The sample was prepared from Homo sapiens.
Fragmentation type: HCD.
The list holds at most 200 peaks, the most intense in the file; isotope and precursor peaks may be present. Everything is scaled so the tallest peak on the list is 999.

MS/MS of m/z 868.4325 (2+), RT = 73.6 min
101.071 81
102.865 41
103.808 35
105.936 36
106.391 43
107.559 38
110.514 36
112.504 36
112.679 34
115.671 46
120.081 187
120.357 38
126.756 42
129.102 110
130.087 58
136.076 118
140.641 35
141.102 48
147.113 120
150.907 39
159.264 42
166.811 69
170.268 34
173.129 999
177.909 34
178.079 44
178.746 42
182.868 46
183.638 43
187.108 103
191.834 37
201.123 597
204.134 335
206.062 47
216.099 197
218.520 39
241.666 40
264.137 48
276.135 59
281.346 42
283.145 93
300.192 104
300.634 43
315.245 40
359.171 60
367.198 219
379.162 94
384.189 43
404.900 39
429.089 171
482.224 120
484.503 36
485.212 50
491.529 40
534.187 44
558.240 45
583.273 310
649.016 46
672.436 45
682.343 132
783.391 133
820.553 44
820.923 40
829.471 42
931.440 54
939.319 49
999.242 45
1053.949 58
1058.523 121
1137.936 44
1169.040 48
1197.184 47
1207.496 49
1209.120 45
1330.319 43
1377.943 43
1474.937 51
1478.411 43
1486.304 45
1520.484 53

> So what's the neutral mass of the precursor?
Evaluating 2 × (m/z − 1.00728) gives 1734.850 Da.

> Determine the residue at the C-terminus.
It is lysine (K).

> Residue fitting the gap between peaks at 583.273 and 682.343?
Gap 99.070: valine (V), residue mass 99.068.

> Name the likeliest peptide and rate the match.
SLVSQYFQTVTDYGK (99%)

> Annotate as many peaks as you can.
y1 +K (147.11) | y2 +G (204.13) | y3 +Y (367.20) | y4 +D (482.22) | y5 +T (583.27) | y6 +V (682.34) | y7 +T (783.39) | y9 +FQ (1058.52) | b2 +SL (201.12) | b3 +V (300.19) | y1-H2O (129.10) | y1-NH3 (130.09) | y2-NH3 (187.11) | a2 (173.13) | int SQ (216.10) | int FQ (276.14) | int SQY (379.16) | imm Q (101.07) | imm F (120.08) | imm Y (136.08)

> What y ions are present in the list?
y1, y2, y3, y4, y5, y6, y7 and y9.

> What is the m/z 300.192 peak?
The peak at m/z 300.192 comes from b3, that is, the first 3 residues (SLV), charge 1+.

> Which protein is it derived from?
Apolipoprotein A-II (APOA2, P02652), residues 32 to 46.

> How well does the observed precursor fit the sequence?
Calculation gives m/z 868.4305, hence an error of +2.3 ppm.